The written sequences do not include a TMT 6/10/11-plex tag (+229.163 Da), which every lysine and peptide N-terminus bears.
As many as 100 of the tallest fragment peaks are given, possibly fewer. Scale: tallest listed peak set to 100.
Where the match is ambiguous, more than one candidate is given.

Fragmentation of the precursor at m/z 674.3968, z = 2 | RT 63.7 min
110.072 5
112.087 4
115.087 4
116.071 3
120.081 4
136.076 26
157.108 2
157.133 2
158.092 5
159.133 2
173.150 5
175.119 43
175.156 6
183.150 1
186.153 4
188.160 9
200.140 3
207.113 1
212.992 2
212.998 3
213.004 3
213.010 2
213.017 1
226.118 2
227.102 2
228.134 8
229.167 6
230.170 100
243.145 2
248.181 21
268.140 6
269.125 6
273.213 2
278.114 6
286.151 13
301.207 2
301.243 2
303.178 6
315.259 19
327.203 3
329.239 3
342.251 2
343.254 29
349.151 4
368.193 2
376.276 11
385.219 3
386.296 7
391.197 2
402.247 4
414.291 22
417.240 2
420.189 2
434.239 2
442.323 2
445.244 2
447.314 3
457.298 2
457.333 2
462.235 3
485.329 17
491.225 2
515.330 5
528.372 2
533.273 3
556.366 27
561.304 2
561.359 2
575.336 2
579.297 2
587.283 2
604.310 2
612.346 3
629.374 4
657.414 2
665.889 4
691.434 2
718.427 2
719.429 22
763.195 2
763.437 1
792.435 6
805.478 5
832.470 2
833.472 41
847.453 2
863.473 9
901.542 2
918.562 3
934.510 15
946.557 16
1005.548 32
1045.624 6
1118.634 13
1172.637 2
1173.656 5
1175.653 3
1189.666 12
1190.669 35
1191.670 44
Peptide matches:
1. LAAAYNLVQR 99%
Mods: only the fixed ones
Molecular formula: C58[13C]4H103N16[15N]O16
Theoretical neutral mass: 1346.7873 Da
Precursor mass error: -6.1 ppm
Share of listed intensity explained: 66%
Organism: Equus caballus
Peak assignments: 112.087 imm R-NH3 | 136.076 imm Y | 157.108 y1-H2O | 158.092 y1-NH3 | 175.119 y1 | 200.140 int. NL-CO | 228.134 int. NL | 230.170 cleaved tag | 278.114 int. YN | 286.151 y2-NH3 | 303.178 y2 | 315.259 a1 | 327.203 int. NLV | 343.254 b1 | 349.151 int. AYN | 385.219 y3-NH3 | 386.296 a2 | 391.197 int. YNL | 402.247 y3 | 414.291 b2 | 420.189 int. AAYN | 457.333 a3 | 462.235 int. AYNL | 485.329 b3 | 515.330 y4 | 528.372 a4 | 556.366 b4 | 612.346 y5-NH3 | 629.374 y5 | 665.889 p-NH3++ | 691.434 a5 | 719.429 b5 | 792.435 y6 | 805.478 a6 | 833.472 b6 | 863.473 y7 | 918.562 a7 | 934.510 y8 | 946.557 b7 | 1005.548 y9 | 1045.624 b8

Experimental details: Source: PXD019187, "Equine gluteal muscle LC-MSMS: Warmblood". Species sampled: Equus caballus. Conditions of this sample: strain: Warmblood; material: gluteus medius muscle; mixed groups: myofibrillar myopathy and control horses in one TMT10 set; extract: RIPA buffer protein extract, tryptic peptides. The proteins were cleaved with trypsin. Spectrometer: Q Exactive HF.